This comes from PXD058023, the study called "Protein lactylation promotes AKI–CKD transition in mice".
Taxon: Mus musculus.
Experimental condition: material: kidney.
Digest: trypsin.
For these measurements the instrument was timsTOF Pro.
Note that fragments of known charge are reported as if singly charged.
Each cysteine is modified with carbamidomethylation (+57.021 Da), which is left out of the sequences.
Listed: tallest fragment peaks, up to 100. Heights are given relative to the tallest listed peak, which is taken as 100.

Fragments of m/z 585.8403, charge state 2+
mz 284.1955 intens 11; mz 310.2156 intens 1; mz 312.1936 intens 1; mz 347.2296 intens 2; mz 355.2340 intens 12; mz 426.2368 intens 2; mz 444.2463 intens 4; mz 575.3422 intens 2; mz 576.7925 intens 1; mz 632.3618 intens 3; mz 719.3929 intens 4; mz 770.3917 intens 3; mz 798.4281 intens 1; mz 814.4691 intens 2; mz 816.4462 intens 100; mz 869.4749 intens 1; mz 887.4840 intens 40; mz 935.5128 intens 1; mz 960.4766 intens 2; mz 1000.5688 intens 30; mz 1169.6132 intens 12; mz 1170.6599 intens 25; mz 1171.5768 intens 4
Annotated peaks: 284.1955 b3+, 347.2296 y2+, 355.2340 b4+, 444.2463 y8++, 575.3422 y4+, 632.3618 y5+, 719.3929 y6+, 816.4462 y7+, 869.4749 y8-H2O+, 887.4840 y8+, 1000.5688 y9+
Call: AVIAPSGVEK[+72.0211]K - 90%
Modified residues: lactylation on K10 | Calculated monoisotopic mass: 1169.6656 Da | Share of listed intensity explained: 79% | Bonds covered: 7 of 10 | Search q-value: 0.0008 | Neutral mass: 1169.666 Da | Residues whose order the peaks leave open: A1-V2, V8-E9, K10-K11